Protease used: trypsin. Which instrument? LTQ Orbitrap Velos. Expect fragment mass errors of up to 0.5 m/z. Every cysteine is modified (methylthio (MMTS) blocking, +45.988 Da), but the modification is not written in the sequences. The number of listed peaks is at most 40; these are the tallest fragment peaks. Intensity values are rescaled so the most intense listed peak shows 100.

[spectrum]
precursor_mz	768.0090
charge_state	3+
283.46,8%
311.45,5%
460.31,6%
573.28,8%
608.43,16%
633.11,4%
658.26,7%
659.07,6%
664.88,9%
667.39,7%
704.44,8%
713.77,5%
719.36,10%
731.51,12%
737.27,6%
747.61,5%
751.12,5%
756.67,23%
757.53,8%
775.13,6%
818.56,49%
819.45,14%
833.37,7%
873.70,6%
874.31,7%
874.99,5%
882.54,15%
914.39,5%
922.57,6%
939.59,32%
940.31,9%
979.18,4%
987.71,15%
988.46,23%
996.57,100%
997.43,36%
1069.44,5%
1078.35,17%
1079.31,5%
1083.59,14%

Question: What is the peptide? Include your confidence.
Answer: FYNNQSSFVHGGMEMLNGNR
Certainty: 99%

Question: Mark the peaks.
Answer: 460.31 (y4), 573.28 (y5), 608.43 (y11^2), 664.88 (y18^3), 667.39 (b5), 704.44 (y6), 719.36 (y19^3), 731.51 (y13^2), 737.27 (b6-NH3), 775.13 (y14^2), 818.56 (y15^2), 833.37 (y7), 882.54 (y16^2), 939.59 (y17^2), 979.18 (b17^2), 987.71 (y18-H2O^2), 988.46 (b8), 996.57 (y18^2), 1078.35 (y10 or y19^2)